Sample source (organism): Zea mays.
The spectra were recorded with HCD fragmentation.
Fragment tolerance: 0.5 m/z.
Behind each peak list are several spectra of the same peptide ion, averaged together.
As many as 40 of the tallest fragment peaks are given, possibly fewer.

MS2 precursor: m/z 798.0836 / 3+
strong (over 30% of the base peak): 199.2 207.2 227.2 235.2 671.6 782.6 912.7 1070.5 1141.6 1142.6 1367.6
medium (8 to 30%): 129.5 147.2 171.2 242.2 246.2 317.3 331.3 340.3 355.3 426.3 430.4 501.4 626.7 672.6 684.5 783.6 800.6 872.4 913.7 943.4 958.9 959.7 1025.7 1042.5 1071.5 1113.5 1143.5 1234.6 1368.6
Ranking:
1. VVGVHMC(+57.02)GDDAPEIIQGIAIAVK	99%
Modifications: carbamidomethylation on C7
Elemental formula: C104H174N28O32S2
Calculated monoisotopic mass: 2391.2290 Da
Bonds covered: 12 of 22
Fragment ions: 147.2: y1, 171.2: a2, 199.2: b2, 246.2: y2, 317.3: y3, 355.3: b4, 430.4: y4, 501.4: y5, 626.7: y12++, 671.6: y7, 672.6: y7 13C, 684.5: b13++, 782.6: y8-NH3, 783.6: y8-NH3 13C, 912.7: y9, 913.7: y9 13C, 1025.7: y10, 1042.5: a10, 1070.5: b10, 1071.5: b10 13C, 1141.6: b11, 1142.6: b11 13C, 1367.6: b13, 1368.6: b13 13C